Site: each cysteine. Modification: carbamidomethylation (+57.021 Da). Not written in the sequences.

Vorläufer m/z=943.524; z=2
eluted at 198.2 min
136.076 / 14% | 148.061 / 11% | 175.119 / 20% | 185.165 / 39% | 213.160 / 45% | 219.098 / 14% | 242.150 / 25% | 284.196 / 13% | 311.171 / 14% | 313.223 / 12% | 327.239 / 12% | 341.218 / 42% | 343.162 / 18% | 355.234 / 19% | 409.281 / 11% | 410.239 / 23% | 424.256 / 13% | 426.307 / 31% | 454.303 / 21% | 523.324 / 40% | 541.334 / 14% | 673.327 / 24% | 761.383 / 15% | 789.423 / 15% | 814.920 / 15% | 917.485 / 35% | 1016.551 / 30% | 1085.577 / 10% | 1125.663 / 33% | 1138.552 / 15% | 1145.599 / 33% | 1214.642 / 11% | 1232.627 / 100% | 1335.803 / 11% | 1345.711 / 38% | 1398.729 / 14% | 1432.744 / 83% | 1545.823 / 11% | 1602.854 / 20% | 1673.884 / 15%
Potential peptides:
#1 VLAGLSISEVRPINFAAE	firm, 99%
Modifications: none; Monoisotopic mass: 1885.0309 Da; Matched intensity: 77%; Bond coverage: 13 of 17; Order not shown by the fragments: V1-L2, P12-I13, N14-A16
Peak annotations: 148.061: y1, 185.165: a2, 213.160: b2, 219.098: y2, 242.150: int LAG, 284.196: b3, 313.223: a4, 341.218: b4, 355.234: int LAGL, 426.307: a5, 454.303: b5, 523.324: b6-H2O, 541.334: b6, 761.383: y7, 917.485: y8, 1016.551: y9, 1125.663: b11, 1145.599: y10, 1232.627: y11, 1335.803: b13, 1345.711: y12, 1432.744: y13, 1545.823: y14, 1602.854: y15, 1673.884: y16

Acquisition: Recorded for this sample: organism: Synechococcus; treatment: cyanophage infection. Proteins were subjected to digestion with trypsin. The spectra come from Q Exactive, and fragmentation was by HCD.